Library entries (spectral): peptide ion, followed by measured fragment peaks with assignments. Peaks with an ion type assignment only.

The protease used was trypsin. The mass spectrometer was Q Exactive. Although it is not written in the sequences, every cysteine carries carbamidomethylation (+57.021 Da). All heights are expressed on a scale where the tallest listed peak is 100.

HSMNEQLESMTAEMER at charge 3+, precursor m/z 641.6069
175.119,65.4 "y1"
215.139,33.7 "int. LE-CO"
225.098,25.2 "b2"
243.134,32.9 "int. LE"
435.202,23.8 "y3"
470.182,31.9 "b4"
564.244,34.3 "y4"
599.223,48.2 "b5"
635.281,64.6 "y5"
709.271,18.2 "b6-H2O"
727.282,86.3 "b6"
736.329,100.0 "y6"
840.365,37.8 "b7"
867.368,27.3 "y7"
954.402,79.3 "y8"
1038.428,22.3 "b9-H2O"
1083.443,36.4 "y9"
How sure: 0.99

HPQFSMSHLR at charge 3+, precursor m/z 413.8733
86.097,27.8 "immonium L/I"
104.053,20.5 "immonium M"
110.072,100.0 "immonium H"
120.081,23.5 "immonium F"
175.119,19.1 "y1"
198.124,6.2 "int. PQ-CO"
226.119,15.4 "int. PQ"
235.119,12.0 "b2"
251.150,1.8 "int. HL"
288.203,11.7 "y2"
345.167,10.9 "b3-H2O"
363.178,2.8 "b3"
425.262,12.3 "y3"
460.219,1.9 "int. PQFS"
510.246,2.8 "b4"
512.294,17.2 "y4"
579.267,2.5 "b5-H2O"
597.277,2.2 "b5"
643.335,5.4 "y5"
730.366,10.6 "y6"
877.436,13.5 "y7"
How sure: 0.99